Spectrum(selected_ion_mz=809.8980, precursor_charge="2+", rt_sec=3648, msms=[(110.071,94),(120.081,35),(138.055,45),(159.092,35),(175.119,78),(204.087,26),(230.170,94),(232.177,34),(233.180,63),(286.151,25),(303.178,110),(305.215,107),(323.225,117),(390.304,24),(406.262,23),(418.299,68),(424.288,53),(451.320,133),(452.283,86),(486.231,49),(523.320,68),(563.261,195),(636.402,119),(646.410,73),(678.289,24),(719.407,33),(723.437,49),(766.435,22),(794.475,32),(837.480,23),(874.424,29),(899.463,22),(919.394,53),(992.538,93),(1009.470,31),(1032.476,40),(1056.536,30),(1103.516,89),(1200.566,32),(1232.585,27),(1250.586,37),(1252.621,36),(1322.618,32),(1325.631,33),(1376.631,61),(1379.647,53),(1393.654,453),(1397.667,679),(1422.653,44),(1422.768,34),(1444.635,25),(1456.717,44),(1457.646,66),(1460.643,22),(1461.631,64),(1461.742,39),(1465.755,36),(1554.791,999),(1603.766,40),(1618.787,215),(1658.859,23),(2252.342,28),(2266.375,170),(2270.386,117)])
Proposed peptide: [TMTpro]-FALSAM[Oxidation]DMEQR
Probability correct: 0.99
PTMs: a TMTpro tag on the N-terminus and oxidation on M6
Elemental formula: C62[13C]7H112N16[15N]2O22S2
Calculated monoisotopic mass: 1617.7816 Da
Precursor mass error: -0.1 ppm
Protein: Glutaminase kidney isoform, mitochondrial (Gls, P13264)
Neutral mass: 1617.781 Da
Order not shown by the fragments: M8-E9
Annotation:
immonium F: 120.081
y1: 175.119
y2-NH3: 286.151
y2: 303.178
whole tag: 305.215
a1: 424.288
b1: 452.283
b2: 523.320
y4: 563.261
b3: 636.402
y5: 678.289
b4: 723.437
b5: 794.475
y8-CH4SO: 919.394
b7-CH4SO: 992.538
y9-CH4SO: 1032.476
b7: 1056.536
y10-CH4SO: 1103.516
b9-CH4SO: 1252.621
parent: 1618.787

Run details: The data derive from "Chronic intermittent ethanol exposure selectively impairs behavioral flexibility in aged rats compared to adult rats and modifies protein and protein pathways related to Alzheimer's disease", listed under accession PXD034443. The sample originates from Rattus norvegicus. Conditions of this sample: material: hippocampus; time: aged (70 weeks old at start); tmt mix: ethanol gavage and water gavage rats; fraction: 6. Enzyme: trypsin. Instrument used: Q Exactive HF.